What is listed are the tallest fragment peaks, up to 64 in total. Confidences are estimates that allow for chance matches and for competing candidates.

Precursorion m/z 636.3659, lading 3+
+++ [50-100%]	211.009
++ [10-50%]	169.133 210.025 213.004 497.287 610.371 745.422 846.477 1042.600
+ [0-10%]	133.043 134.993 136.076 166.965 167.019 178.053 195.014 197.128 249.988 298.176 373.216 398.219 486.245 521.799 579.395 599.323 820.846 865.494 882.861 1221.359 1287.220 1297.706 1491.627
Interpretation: LFHVIPGTPVTPMEKLK
Confidence: fairly confident
Also possible: none found
Mods: none; Chemical formula: C90H147N21O22S; Calculated mass: 1906.0750 Da; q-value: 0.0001; Precursor neutral mass: 1906.076 Da; Residues the ladder does not order: L1-H3, P6-T8, P9-V10, P12-K17
Matched peaks:
y6: 745.422
b4: 497.287
b5: 610.371
y7: 846.477
y9: 1042.600
b3: 398.219
y6(2+): 373.216
int. TPV: 298.176
y9(2+): 521.799
int. PMEKL: 599.323
b8: 865.494
y12: 1297.706

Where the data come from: Species listed for the study: Leishmania tarentolae and Trypanosoma cruzi cruzi. The digestion used trypsin. MS used: Q Exactive.